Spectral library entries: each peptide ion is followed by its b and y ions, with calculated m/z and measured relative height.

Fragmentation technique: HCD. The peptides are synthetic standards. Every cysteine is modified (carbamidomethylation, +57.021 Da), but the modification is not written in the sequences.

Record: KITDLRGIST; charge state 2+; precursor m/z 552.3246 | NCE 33
984.5837;0.01 (b9)
975.5469;0.40 (y9)
897.5516;0.02 (b8)
862.4629;1.00 (y8)
761.4152;0.14 (y7)
727.4461;0.01 (b6)
646.3882;0.42 (y6)
571.3450;0.01 (b5)
533.3042;0.03 (y5)
492.7955;0.06 (b9 2+)
458.2609;0.05 (b4)
449.2794;0.05 (b8 2+)
392.7374;0.01 (b7 2+)
343.2340;0.02 (b3)
242.1863;0.09 (b2)
207.0975;0.05 (y2)
120.0655;0.04 (y1)

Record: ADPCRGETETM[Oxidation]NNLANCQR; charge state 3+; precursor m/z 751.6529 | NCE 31
1117.4579;0.09 (b10)
1016.4102;0.18 (b9)
989.4581;0.18 (y8)
887.3676;0.10 (b8)
875.4152;0.23 (y7)
803.3352;0.09 (b14 2+)
786.3199;0.15 (b7)
761.3723;0.38 (y6)
746.7932;0.20 (b13 2+)
734.3194;0.14 (y12 2+)
689.7717;0.09 (b12 2+)
648.2882;1.00 (y5)
632.7502;0.09 (b11 2+)
600.2559;0.07 (b5)
577.2511;0.39 (y4)
559.2325;0.13 (b10 2+)
508.7087;0.12 (b9 2+)
463.2082;0.11 (y3)
284.1241;0.09 (b3)
175.1190;0.09 (y1)

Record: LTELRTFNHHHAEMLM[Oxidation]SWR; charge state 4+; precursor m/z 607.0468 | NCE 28
859.4150;0.30 (b14 2+)
839.3903;0.10 (y6)
793.8948;0.26 (b13 2+)
771.3652;1.00 (y18 3+)
751.0227;0.08 (b18 3+)
737.6827;0.62 (y17 3+)
694.6685;0.20 (y16 3+)
693.8549;0.12 (b11 2+)
659.9856;0.07 (b16 3+)
657.2975;0.08 (y10 2+)
595.2657;0.44 (y4)
588.7681;0.18 (y9 2+)
573.2791;0.18 (b14 3+)
529.5989;0.44 (b13 3+)
520.2386;0.05 (y8 2+)
448.2303;0.29 (y3)
361.1983;0.07 (y2)
354.6785;0.06 (y5 2+)
298.1365;0.05 (y4 2+)
215.1390;0.33 (b2)
175.1190;0.12 (y1)

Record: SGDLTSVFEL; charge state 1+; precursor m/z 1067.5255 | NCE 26
936.4309;0.76 (b9)
807.3883;0.78 (b8)
695.3610;0.16 (y6)
660.3199;1.00 (b7)
594.3134;0.24 (y5)
561.2515;0.61 (b6)
507.2813;0.07 (y4)
474.2195;0.80 (b5)
408.2129;0.34 (y3)
373.1718;0.28 (b4)
261.1445;0.13 (y2)
260.0877;0.26 (b3)

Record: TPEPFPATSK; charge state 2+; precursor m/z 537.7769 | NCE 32
876.4462;0.19 (y8)
747.4036;1.00 (y7)
650.3508;0.16 (y6)
572.2715;0.05 (b5)
503.2824;0.68 (y5)
487.2531;0.39 (y9 2+)
374.2054;0.20 (y7 2+)
335.1925;0.07 (y3)
328.1503;0.34 (b3)
325.6790;0.04 (y6 2+)
234.1448;0.09 (y2)
199.1077;0.76 (b2)
147.1128;0.42 (y1)

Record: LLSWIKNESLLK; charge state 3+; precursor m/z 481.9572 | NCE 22
1184.6674;0.01 (b10)
1071.5834;0.01 (b9)
984.5513;0.01 (b8)
944.5775;0.01 (y8)
831.4935;0.01 (y7)
703.3985;0.02 (y6)
665.8901;0.26 (y11 2+)
649.3793;0.01 (b11 2+)
613.3708;0.01 (b5)
609.3481;1.00 (y10 2+)
589.3555;0.01 (y5)
565.8320;0.04 (y9 2+)
536.2953;0.01 (b9 2+)
500.2867;0.01 (b4)
492.7793;0.01 (b8 2+)
472.7924;0.03 (y8 2+)
460.3130;0.01 (y4)
428.2580;0.01 (b7 2+)
416.2504;0.01 (y7 2+)
373.2809;0.01 (y3)
371.2365;0.01 (b6 2+)
352.2029;0.01 (y6 2+)
314.2074;0.01 (b3)
260.1969;0.01 (y2)
227.1754;0.12 (b2)
187.1441;0.01 (y3 2+)
147.1128;0.01 (y1)

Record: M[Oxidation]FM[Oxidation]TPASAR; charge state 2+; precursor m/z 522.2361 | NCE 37
896.4294;0.05 (y8)
749.3610;0.22 (y7)
602.3256;0.49 (y6)
501.2780;1.00 (y5)
448.7184;0.02 (y8 2+)
442.1465;0.08 (b3)
404.2252;0.12 (y4)
333.1881;0.09 (y3)
301.6665;0.01 (y6 2+)
295.1111;0.17 (b2)
251.1426;0.11 (y5 2+)
246.1561;0.04 (y2)
175.1190;0.20 (y1)

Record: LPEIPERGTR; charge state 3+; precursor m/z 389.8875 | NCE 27
828.4686;0.01 (y7)
715.3846;0.02 (y6)
527.7856;1.00 (y9 2+)
497.2718;0.01 (b9 2+)
489.2892;0.01 (y4)
479.2592;0.51 (y8 2+)
414.7379;0.31 (y7 2+)
358.1959;0.16 (y6 2+)
340.1867;0.04 (b3)
333.1881;0.01 (y3)
245.1482;0.02 (y4 2+)
211.1441;0.02 (b2)
175.1190;0.02 (y1)